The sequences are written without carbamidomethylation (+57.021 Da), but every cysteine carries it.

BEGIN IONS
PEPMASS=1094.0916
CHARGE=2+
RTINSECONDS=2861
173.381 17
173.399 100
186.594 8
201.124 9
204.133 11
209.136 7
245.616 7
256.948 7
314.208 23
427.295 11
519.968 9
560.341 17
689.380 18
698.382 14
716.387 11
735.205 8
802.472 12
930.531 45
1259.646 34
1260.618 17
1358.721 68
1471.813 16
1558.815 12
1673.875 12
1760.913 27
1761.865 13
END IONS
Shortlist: {"SIILSDSIVDDVGAIEGSVIGK": 0.99}
Chemical formula: C95H163N23O35 | Calculated mass: 2186.1682 Da | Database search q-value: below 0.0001 | Source protein: Glucose-1-phosphate thymidylyltransferase (rmlA, A0A0D8FY68) | Taxon: Ferrimicrobium acidiphilum | Precursor neutral mass: 2186.169 Da | Cleavage: one end was not made by the enzyme | Order taken from the database: S1-I2, D10-V12, G13-A14, G17-I20, G21-K22
Peak labels:
201.124 → b2
204.133 → y2
314.208 → b3
427.295 → b4
560.341 → y6
689.380 → y7
698.382 → b7-H2O
716.387 → b7
802.472 → y8
930.531 → y10
1259.646 → y13
1358.721 → y14
1471.813 → y15
1558.815 → y16
1673.875 → y17
1760.913 → y18

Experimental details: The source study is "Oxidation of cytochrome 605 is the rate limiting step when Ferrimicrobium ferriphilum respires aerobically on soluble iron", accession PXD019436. The sample derives from Ferrimicrobium acidiphilum DSM 19497. Conditions of this sample: run type: fraction series; strain: DSM 19497; material: cells; fraction: basic reverse phase fraction 10. Proteolysis was carried out with trypsin. Which instrument and fragmentation? Orbitrap Fusion and HCD.